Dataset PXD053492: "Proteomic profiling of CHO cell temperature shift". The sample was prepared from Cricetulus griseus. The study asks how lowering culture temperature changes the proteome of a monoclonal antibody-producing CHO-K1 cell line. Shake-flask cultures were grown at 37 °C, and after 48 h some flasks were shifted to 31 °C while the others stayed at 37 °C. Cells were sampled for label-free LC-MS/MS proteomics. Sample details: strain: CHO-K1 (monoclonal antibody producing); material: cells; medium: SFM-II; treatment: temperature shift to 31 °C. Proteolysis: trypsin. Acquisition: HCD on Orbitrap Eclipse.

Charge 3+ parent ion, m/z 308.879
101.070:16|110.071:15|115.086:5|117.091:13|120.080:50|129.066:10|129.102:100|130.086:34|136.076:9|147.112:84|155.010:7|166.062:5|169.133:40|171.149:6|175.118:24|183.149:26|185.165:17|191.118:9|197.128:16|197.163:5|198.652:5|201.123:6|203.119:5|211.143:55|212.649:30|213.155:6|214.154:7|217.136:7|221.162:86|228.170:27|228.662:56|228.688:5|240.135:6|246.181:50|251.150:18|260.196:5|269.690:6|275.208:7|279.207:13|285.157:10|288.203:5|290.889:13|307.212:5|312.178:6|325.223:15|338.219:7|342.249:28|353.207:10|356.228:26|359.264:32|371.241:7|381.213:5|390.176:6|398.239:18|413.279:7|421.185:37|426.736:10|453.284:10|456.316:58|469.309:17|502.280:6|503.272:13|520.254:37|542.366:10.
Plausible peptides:
  VKQLPLVK: near certain, 99%
Modifications: none; Chemical formula: C44H81N11O10; Calculated monoisotopic mass: 923.6168 Da; Backbone bonds with an ion: 7 of 7; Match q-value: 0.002; Measured neutral mass: 923.615 Da; Residues the ladder does not order: none
Fragment annotation: immonium Q 101.070 | y1-H2O+ 129.102 | y1-NH3+ 130.086 | y1+ 147.112 | b2-NH3+ 211.143 | b2+ 228.170 | y4++ 228.662 | y2+ 246.181 | b3-H2O+ 338.219 | b3+ 356.228 | y3+ 359.264 | y7++ 413.279 | y4+ 456.316 | b4+ 469.309